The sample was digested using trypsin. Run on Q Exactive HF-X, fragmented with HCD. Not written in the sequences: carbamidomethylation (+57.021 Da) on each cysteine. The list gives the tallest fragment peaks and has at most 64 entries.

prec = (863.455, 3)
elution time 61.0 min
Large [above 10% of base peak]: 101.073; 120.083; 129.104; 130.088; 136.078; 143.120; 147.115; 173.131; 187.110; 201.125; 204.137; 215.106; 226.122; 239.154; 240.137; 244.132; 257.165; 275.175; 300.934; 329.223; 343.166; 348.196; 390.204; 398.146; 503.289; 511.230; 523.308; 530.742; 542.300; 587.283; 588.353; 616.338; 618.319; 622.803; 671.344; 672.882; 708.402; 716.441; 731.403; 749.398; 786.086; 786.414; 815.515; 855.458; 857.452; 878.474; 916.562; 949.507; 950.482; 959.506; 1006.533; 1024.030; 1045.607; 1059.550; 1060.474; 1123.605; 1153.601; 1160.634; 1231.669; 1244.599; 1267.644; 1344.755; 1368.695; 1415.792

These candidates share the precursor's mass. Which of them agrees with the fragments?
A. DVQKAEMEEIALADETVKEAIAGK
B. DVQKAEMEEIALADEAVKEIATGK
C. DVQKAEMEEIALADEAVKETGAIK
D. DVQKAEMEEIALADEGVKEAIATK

(A)
The counts of b and y ions that match are 27 for A, 25 for B, 24 for C and 24 for D.

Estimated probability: 99%
Assigned peaks: {"101.073": "imm Q", "129.104": "y(1)-H2O", "130.088": "y(1)-NH3", "147.115": "y(1)", "173.131": "internal-TV-CO", "187.110": "a(2)", "201.125": "internal-TV", "204.137": "y(2)", "215.106": "b(2)", "257.165": "y(3)-H2O", "275.175": "y(3)", "329.223": "internal-TVK", "343.166": "b(3)", "523.308": "y(10)²⁺", "530.742": "b(9)²⁺", "542.300": "b(5)", "587.283": "b(10)²⁺", "616.338": "y(12)²⁺", "622.803": "b(11)²⁺", "671.344": "b(6)", "672.882": "y(13)²⁺", "708.402": "y(14)²⁺", "716.441": "y(7)", "749.398": "y(21)³⁺", "815.515": "y(8)", "857.452": "prec-H2O³⁺", "916.562": "y(9)", "959.506": "y(18)²⁺", "1024.030": "y(19)²⁺", "1045.607": "y(10)", "1059.550": "y(20)²⁺", "1060.474": "b(9)", "1123.605": "y(21)²⁺", "1160.634": "y(11)", "1231.669": "y(12)", "1244.599": "b(11)", "1344.755": "y(13)", "1415.792": "y(14)"}
Likely interfering peptide: VSGITNFGAFIDLGEGK, charge 2, m/z 862.95; its peaks: b(3) 244.132, y(4) 390.204, y(5) 503.289, y(6) 618.319, y(7) 731.403, y(8) 878.474, y(9) 949.507, y(10) 1006.533, y(11) 1153.601, y(12) 1267.644, y(13) 1368.695